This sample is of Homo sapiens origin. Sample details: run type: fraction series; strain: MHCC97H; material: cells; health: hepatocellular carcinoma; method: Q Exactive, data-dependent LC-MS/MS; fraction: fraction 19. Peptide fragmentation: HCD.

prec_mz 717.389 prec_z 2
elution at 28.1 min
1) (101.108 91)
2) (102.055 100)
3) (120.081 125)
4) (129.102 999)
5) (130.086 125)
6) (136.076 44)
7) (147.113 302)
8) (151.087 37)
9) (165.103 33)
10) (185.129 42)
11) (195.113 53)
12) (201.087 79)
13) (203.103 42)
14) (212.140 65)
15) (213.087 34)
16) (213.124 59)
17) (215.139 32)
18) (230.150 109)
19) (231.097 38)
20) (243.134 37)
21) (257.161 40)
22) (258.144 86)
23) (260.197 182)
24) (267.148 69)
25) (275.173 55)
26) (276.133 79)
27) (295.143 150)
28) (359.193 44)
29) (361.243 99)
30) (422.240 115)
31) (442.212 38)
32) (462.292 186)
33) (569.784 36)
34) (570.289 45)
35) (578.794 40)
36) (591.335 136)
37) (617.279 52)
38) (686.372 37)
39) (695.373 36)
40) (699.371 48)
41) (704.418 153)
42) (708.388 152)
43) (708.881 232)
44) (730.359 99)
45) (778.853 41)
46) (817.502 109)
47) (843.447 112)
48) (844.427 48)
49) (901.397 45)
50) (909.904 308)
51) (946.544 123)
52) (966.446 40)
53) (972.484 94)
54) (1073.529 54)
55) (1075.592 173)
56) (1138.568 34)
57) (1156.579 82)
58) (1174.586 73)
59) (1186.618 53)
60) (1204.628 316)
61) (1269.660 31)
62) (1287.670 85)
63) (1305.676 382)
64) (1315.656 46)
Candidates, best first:
1. KTEEELLETTLK, probability 0.99
Mods: none
Monoisotopic mass: 1432.7661 Da
Share of listed intensity explained: 74%
Protein: Liver carboxylesterase 1 (CES1, P23141)
Location: 289-300
Species: Homo sapiens
Measured neutral mass: 1432.763 Da
Residues the ladder does not order: none
Assignments: y1 at 147.11, y2 at 260.20, y3 at 361.24, y4 at 462.29, y5 at 591.34, y6 at 704.42, y7 at 817.50, y8 at 946.54, y9 at 1075.59, y10 at 1204.63, y11 at 1305.68, b2 at 230.15, b3 at 359.19, b5 at 617.28, b6 at 730.36, b7 at 843.45, b8 at 972.48, b9 at 1073.53, b10 at 1174.59, b11 at 1287.67, y1-H2O at 129.10, y1-NH3 at 130.09, y10-H2O at 1186.62, b2-H2O at 212.14, b2-NH3 at 213.12, b10-H2O at 1156.58, b10-H2O(2+) at 578.79, b11-H2O at 1269.66, a1 at 101.11, precursor-H2O(2+) at 708.39, precursor-NH3(2+) at 708.88, internal-TT at 203.10, internal-TE-H2O at 213.09, internal-TL at 215.14, internal-TE at 231.10, internal-EL at 243.13, imm E at 102.06